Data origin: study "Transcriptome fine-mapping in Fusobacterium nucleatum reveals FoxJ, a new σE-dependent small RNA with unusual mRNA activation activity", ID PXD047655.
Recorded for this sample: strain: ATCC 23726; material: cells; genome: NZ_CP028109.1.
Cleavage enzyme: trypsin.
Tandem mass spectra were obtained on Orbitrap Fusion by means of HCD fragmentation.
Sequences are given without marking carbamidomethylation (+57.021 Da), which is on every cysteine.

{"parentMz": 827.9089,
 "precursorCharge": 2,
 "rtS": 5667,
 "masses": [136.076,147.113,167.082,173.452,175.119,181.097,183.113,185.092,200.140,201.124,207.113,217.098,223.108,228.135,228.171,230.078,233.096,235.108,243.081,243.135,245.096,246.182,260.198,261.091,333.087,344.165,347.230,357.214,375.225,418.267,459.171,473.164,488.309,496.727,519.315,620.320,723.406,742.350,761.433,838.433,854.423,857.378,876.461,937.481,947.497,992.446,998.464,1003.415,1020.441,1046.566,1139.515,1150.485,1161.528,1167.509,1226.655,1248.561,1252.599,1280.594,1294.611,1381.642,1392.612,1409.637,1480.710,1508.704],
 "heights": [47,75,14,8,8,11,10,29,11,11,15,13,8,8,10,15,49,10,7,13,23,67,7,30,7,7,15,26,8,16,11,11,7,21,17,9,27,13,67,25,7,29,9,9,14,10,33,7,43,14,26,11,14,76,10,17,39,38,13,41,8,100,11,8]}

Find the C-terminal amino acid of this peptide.
Lysine, i.e. K.

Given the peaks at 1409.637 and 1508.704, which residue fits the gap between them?
The residue matching the gap of 99.067 is valine (V), residue mass 99.068.

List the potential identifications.
DNNEIRDYFLEVK, 99%

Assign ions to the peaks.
{"147.113": "y1", "246.182": "y2", "375.225": "y3", "488.309": "y4", "230.078": "b2", "473.164": "b4", "742.350": "b6", "857.378": "b7", "1020.441": "b8", "1167.509": "b9", "1280.594": "b10", "1409.637": "b11", "1508.704": "b12", "228.171": "y2-H2O", "357.214": "y3-H2O", "1003.415": "b8-NH3", "1150.485": "b9-NH3", "1392.612": "b11-NH3", "992.446": "a8", "1139.515": "a9", "1252.599": "a10", "1381.642": "a11", "1480.710": "a12", "243.135": "EI internal", "136.076": "immonium Y"}
Probably mixed in: EMFSYCDGFTASLK (2+, m/z 828.36): y2 260.198, b2 261.091, y3 347.230, y4 418.267, y5 519.315, y7 723.406, y8 838.433, y9 998.464, y10 1161.528, y11 1248.561